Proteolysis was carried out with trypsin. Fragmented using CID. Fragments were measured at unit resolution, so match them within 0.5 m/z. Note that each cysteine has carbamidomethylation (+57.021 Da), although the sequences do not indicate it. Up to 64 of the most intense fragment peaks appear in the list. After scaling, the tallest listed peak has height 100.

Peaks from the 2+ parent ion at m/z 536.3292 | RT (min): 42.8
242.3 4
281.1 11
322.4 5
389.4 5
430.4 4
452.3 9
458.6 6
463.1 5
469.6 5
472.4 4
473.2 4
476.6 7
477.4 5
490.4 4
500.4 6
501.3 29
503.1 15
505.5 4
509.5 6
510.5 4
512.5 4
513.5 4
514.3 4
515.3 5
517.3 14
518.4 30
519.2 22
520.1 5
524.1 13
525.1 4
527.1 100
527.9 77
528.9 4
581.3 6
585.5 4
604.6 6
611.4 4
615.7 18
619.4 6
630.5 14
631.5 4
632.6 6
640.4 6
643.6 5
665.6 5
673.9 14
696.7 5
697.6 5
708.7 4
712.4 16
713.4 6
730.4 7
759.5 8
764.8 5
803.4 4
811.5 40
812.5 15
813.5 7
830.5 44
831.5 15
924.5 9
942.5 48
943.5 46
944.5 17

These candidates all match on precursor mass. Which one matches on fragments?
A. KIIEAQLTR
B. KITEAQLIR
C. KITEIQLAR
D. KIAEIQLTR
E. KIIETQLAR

KIAEIQLTR, option D. Looking at matched b and y ions, we get 6 for A, 5 for B, 6 for C, 8 for D and 6 for E.

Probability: 0.99
Peak labels: 242.3 -> b2; 389.4 -> y3; 500.4 -> y4-NH3; 517.3 -> y4; 527.1 -> parent-H2O++; 630.5 -> y5; 631.5 -> y5 M+1; 759.5 -> y6; 830.5 -> y7; 831.5 -> y7 M+1